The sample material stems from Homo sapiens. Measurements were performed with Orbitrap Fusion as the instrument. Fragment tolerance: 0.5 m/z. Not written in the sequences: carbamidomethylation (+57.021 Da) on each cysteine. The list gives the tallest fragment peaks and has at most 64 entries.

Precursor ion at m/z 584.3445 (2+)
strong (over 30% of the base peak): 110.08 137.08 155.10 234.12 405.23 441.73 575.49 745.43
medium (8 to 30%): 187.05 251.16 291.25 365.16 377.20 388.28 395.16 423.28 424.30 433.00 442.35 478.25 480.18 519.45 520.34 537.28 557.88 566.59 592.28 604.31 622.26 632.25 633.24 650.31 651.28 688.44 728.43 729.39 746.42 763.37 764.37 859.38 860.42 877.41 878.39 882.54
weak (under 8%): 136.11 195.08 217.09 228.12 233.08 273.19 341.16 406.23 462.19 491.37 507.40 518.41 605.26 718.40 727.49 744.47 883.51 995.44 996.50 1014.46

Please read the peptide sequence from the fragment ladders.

With a charge of 2+, the precursor at m/z 584.3445 amounts to 1166.674 Da as a neutral molecule.

y series, read from the C-terminus, starting from water plus a proton (19.018):
y ion 155.10: +136.08 = residues not identified by this step
y ion 291.25: +136.15 = residues not identified by this step
y ion 405.23: +113.98 = N
y ion 518.41: +113.18 = L/I
y ion 688.44: +170.03 = a gap that may be A + V, or G + L/I (this step gives no order)
y ion 745.43: +56.99 = G
y ion 882.54: +137.11 = H
Between the last y ion and the whole peptide (MH+): 285.14 = a gap that may be E + R, or V + W (this step gives no order)

The b series goes from the N-terminus, and its starting value is a proton (1.007):
b ion 187.05: +186.04 = a gap that may be W, or A + D, or E + G, or S + V (this step gives no order)
b ion 423.28: +236.23 = a gap that may be H + V (this step gives no order)
b ion 480.18: +56.90 = G
b ion 537.28: +57.10 = G
b ion 650.31: +113.03 = L/I
b ion 763.37: +113.06 = L/I
b ion 877.41: +114.04 = N
Remaining mass between the last b ion and MH+ - H2O: 272.26 = residues not identified by this step

Between the cleavages of b 187.05 and y 882.54, by the precursor mass: 99.10 = V

Putting the steps together: <186.04>VHGGLLN<136.15><136.08>. This is not a full sequence. Read L as L or I.

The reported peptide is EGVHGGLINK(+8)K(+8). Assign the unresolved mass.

The gap of 186.04 is EG, calculated 186.064.
The gap of 136.15 is K(+8), calculated 136.109.
The gap of 136.08 is K(+8), calculated 136.109.
The peptide's calculated mass is 1166.674 Da.

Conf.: very high
Marked peaks: imm. H at 110.08; y1-H2O at 137.08; y1 at 155.10; b2 at 187.05; y2-H2O at 273.19; y2 at 291.25; y3-NH3 at 388.28; a4 at 395.16; y3 at 405.23; y3 isotope at 406.23; b4 at 423.28; y8^2+ at 441.73; b5-H2O at 462.19; b5 at 480.18; y9^2+ at 491.37; b10^2+ at 507.40; y4 at 518.41; b6 at 537.28; parent-H2O^2+ at 575.49; b7-H2O at 632.25; b7 at 650.31; b7 isotope at 651.28; y6 at 688.44; y7-H2O at 727.49; y7-NH3 at 728.43; y7-NH3 isotope at 729.39; y7 at 745.43; y7 isotope at 746.42; b8 at 763.37; b8 isotope at 764.37; b9-H2O at 859.38; b9 at 877.41; b9 isotope at 878.39; y8 at 882.54; y8 isotope at 883.51; b10-H2O at 995.44; b10-NH3 at 996.50